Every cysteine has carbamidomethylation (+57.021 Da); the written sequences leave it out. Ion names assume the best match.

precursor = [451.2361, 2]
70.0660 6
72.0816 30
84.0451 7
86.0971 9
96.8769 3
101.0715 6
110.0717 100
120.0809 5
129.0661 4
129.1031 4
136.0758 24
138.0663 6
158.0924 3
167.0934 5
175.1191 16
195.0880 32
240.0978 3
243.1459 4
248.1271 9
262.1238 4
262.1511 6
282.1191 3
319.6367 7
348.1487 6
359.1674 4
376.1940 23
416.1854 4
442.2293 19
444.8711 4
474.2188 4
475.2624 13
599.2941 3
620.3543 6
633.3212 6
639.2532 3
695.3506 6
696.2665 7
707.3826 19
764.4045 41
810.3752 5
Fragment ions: -
Proposed sequence: unassigned

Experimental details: Sample details: organism: Synechococcus; treatment: cyanophage infection. Enzyme: trypsin. Mass spectrometer Q Exactive, fragmentation HCD.